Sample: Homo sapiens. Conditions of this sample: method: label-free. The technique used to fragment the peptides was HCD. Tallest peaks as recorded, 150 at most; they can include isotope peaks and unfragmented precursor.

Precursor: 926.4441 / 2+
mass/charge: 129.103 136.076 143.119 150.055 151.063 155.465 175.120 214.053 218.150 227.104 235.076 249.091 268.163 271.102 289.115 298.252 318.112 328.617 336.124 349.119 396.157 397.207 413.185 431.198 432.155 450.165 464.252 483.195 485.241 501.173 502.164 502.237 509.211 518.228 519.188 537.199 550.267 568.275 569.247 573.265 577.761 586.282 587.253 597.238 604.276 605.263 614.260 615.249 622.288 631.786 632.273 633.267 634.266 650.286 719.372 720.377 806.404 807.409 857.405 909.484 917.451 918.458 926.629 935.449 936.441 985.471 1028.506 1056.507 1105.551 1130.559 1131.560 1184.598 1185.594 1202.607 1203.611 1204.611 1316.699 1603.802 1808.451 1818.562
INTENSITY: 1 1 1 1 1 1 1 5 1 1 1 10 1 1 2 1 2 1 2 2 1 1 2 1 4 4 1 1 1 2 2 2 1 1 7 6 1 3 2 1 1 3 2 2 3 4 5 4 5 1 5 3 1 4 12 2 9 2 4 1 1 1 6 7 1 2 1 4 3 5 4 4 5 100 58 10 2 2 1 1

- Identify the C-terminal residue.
  K = lysine.

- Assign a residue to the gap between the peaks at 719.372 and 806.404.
  Spacing 87.032 -> serine (S), residue mass 87.032.

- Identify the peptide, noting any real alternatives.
  TM[Oxidation]SNSIPGIESPFEQAK, 0.99

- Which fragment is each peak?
  y1-H2O: 129.10
y2: 218.15
int M[Oxidation]S: 235.08
b2: 249.09
int SNS-H2O: 271.10
int SNS: 289.12
b3-H2O: 318.11
b3: 336.12
int M[Oxidation]SN: 349.12
int PGIE: 397.21
b4-H2O: 432.16
b4: 450.17
b5-H2O: 519.19
b5: 537.20
int PFEQA: 573.27
b6-CH4SO: 586.28
a6: 622.29
b6-H2O: 632.27
b6: 650.29
y6: 719.37
y6 iso1: 720.38
y7: 806.40
y7 iso1: 807.41
b9: 917.45
b9 iso1: 918.46
y8: 935.45
y10: 1105.55
y11-H2O: 1184.60
y11-NH3: 1185.59
y11: 1202.61
y11 iso1: 1203.61
y11 iso2: 1204.61
y15: 1603.80

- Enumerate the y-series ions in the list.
  y2, y6, y7, y8, y10, y11 and y15.

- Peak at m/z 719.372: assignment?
  m/z 719.372 is labelled y6, which refers to the last 6 residues (PFEQAK), charge 1+.

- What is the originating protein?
  X-ray repair cross-complementing protein 5 (XRCC5, P13010), residues 19 to 35.